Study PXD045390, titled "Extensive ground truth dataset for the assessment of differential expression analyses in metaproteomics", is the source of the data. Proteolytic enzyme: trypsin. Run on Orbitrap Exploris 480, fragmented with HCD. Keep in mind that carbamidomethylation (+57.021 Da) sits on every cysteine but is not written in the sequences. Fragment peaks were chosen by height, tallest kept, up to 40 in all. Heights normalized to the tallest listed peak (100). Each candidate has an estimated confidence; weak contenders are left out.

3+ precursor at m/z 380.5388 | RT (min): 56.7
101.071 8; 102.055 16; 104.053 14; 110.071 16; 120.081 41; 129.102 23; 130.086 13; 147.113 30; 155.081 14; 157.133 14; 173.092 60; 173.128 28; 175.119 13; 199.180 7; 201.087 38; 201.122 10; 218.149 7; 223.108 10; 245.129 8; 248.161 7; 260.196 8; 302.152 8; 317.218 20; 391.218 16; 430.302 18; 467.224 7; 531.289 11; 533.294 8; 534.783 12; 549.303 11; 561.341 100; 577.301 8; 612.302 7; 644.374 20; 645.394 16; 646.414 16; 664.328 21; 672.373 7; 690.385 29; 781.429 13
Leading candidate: AGMVHLDQIR (very high, 99%)
Error: +2.5 ppm
Intensity explained: 17%
Bonds covered: 5 of 9
Order not fixed by the main ion series: G2-V4, D7-I9
Assignments:
175.119 y1
531.289 y4
644.374 y5
781.429 y6
391.218 y6 2+
534.783 y9 2+
101.071 a2
104.053 imm M
110.071 imm H